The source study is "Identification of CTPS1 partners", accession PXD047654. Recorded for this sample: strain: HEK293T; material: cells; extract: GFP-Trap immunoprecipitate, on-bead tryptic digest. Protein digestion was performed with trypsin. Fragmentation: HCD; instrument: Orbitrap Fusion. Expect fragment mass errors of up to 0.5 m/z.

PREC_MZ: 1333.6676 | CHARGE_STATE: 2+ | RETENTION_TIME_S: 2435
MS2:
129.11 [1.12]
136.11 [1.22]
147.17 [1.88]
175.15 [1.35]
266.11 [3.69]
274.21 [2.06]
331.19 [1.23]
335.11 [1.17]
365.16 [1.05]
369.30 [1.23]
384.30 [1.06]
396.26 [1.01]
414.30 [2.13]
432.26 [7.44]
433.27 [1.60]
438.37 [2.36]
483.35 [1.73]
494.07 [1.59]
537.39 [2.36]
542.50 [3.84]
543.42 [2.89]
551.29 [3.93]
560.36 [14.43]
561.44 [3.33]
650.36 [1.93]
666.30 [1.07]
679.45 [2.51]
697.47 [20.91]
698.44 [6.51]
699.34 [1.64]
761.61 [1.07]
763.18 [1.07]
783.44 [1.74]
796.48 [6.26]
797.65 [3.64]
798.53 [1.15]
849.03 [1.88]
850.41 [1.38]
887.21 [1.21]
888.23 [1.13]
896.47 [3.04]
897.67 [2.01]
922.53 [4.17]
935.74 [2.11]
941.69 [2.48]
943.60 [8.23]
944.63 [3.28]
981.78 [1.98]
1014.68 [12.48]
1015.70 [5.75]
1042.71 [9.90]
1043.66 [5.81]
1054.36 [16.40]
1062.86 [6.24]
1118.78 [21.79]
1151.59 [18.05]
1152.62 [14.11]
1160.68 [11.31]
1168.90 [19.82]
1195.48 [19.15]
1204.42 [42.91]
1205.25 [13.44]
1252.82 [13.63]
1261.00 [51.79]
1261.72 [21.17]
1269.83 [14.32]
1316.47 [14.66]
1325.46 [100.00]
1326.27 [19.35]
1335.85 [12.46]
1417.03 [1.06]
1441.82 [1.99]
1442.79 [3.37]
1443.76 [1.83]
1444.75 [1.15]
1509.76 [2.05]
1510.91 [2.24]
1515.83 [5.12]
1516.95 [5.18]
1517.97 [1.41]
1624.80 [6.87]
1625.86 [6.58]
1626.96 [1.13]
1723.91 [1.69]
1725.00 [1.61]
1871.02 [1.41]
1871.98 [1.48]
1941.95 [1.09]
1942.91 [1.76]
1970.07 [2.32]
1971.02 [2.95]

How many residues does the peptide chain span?
23 residues long.

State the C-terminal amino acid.
Lysine, written K.

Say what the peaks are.
y1 +K 147.17 | y4 +TAI 432.26 | y5 +Q 560.36 | y6 +H 697.47 | y7 +V 796.48 | y8 +F 943.60 | y9 +V 1042.71 | y13 1515.83 | b8 922.53 | b10 +ND 1151.59 | b11 +T 1252.82 | b13 +KE 1509.76 | b14 +D 1624.80 | b17 +VFV 1970.07 | b18++ +H 1054.36 | b20++ +QT 1168.90 | b21++ +A 1204.42 | b22++ +I 1261.00 | y4-H2O 414.30 | y5-H2O 542.50 | y6-H2O 679.45 | immonium Y 136.11 | y4 iso1 433.27 | y5 iso1 561.44 | y6 iso1 698.44 | y7 iso1 797.65 | y8 iso1 944.63 | y9 iso1 1043.66 | b10 iso1 1152.62 | b13 iso1 1510.91 | y13 iso1 1516.95 | b14 iso1 1625.86 | b17 iso1 1971.02

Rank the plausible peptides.
NGYGFINRNDTKEDVFVHQTAIK - 99%

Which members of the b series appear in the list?
b8, b10, b11, b13, b14, b17, b18, b20, b21 and b22.

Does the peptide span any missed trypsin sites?
2, located after R8 and K12.

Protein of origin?
Y-box-binding protein 1 (YBX1, P67809), residues 70 to 92 (not unique: other genes encoding it, 2).